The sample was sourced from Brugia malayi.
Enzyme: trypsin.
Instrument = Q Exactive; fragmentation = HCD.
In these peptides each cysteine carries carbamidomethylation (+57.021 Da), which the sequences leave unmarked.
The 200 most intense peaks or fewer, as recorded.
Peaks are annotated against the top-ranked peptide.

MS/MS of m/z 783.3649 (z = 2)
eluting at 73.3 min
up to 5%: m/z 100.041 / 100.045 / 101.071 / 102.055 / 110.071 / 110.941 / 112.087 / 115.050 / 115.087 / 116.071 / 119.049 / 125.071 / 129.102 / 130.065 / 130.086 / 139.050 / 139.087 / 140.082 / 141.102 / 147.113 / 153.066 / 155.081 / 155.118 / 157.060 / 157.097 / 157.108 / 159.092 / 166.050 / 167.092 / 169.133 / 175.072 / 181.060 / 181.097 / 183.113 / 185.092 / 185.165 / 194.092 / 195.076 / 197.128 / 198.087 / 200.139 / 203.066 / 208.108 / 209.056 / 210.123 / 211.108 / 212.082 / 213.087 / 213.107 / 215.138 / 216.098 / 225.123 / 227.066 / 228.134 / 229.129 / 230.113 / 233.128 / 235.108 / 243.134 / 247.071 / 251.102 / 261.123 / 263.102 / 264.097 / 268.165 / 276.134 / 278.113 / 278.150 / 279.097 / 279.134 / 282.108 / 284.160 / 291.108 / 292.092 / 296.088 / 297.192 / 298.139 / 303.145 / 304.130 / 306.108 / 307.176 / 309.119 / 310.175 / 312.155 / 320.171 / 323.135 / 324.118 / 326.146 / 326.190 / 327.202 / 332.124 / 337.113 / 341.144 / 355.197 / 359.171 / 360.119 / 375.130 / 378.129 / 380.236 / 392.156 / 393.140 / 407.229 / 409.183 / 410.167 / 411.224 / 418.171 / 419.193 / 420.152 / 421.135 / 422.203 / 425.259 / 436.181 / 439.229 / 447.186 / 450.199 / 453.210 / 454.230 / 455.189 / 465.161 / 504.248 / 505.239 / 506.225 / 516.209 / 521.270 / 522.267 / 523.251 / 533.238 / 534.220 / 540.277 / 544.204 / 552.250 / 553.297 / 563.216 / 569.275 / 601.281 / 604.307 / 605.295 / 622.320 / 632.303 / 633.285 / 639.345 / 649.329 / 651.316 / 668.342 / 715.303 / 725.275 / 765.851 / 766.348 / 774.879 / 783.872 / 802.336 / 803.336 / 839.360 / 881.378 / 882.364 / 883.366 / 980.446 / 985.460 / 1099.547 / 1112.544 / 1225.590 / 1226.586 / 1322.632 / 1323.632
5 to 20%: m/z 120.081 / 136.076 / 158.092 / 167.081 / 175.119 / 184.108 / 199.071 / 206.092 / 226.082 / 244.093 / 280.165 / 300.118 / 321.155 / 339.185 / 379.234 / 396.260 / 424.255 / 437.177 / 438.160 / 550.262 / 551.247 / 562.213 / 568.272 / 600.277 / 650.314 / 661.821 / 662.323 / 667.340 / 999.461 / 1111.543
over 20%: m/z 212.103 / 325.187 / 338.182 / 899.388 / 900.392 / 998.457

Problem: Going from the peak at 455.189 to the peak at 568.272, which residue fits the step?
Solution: gap=113.083; residue=leucine or isoleucine (L/I); residue mass=113.084

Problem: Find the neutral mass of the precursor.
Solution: The expression (m/z − 1.00728) × 2 evaluates to 1564.715 Da.

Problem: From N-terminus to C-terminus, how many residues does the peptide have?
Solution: 13 residues.

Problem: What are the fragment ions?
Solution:
- 175.119: y1 +R
- 338.182: y2 +Y
- 453.210: y3 +D
- 600.277: y4 +F
- 715.303: y5 +D
- 802.336: y6 +S
- 899.388: y7 +P
- 450.199: y7++
- 998.457: y8 +V
- 1111.543: y9 +L
- 1225.590: y10 +N
- 1322.632: y11 +P
- 661.821: y11++
- 244.093: b2 +EN
- 341.144: b3 +P
- 455.189: b4 +N
- 568.272: b5 +L
- 667.340: b6 +V
- 157.108: y1-H2O
- 158.092: y1-NH3
- 320.171: y2-H2O
- 321.155: y2-NH3
- 436.181: y3-NH3
- 881.378: y7-H2O
- 882.364: y7-NH3
- 980.446: y8-H2O
- 226.082: b2-H2O
- 227.066: b2-NH3
- 323.135: b3-H2O
- 324.118: b3-NH3
- 437.177: b4-H2O
- 438.160: b4-NH3
- 550.262: b5-H2O
- 551.247: b5-NH3
- 649.329: b6-H2O
- 650.314: b6-NH3
- 102.055: a1
- 216.098: a2
- 540.277: a5
- 639.345: a6
- 157.097: int PS-CO
- 167.081: int PS-H2O
- 169.133: int VP-CO
- 175.072: int SD-CO
- 184.108: int NP-CO
- 185.092: int PS
- 197.128: int VP
- 200.139: int NL-CO
- 203.066: int SD
- 212.103: int NP
- 228.134: int NL
- 235.108: int DF-CO
- 251.102: int DY-CO
- 263.102: int DF
- 279.097: int DY
- 282.108: int PSD-H2O
- 284.160: int VPS
- 300.118: int PSD
- 325.187: int PNL
- 326.146: int NPN
- 327.202: int NLV
- 378.129: int DFD
- 424.255: int PNLV
- 439.229: int NPNL
- 447.186: int PSDF
- 465.161: int SDFD
- 562.213: int PSDFD
- 725.275: int PSDFDY
- 112.087: imm R-NH3
- 120.081: imm F
- 136.076: imm Y
- 213.107: int NP iso1
- 326.190: int PNL iso1
- 339.185: y2 iso1
- 425.259: int PNLV iso1
- 552.250: b5-NH3 iso1
- 563.216: int PSDFD iso1
- 569.275: b5 iso1
- 601.281: y4 iso1
- 651.316: b6-NH3 iso1
- 662.323: y11++ iso1
- 668.342: b6 iso1
- 803.336: y6 iso1
- 883.366: y7-NH3 iso1
- 900.392: y7 iso1
- 999.461: y8 iso1
- 1112.544: y9 iso1
- 1226.586: y10 iso1
- 1323.632: y11 iso1

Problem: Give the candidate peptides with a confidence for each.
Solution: ENPNLVPSDFDYR [high]

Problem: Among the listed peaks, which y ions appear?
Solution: y1, y2, y3, y4, y5, y6, y7, y8, y9, y10 and y11.

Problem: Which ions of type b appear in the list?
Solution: b2, b3, b4, b5 and b6.

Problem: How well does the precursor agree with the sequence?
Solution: m/z (calc) = 783.3652; error = -0.3 ppm.

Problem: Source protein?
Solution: BMA-CCO-1 (bma-cox-5b, A0A0J9Y6K2), residues 83 to 95.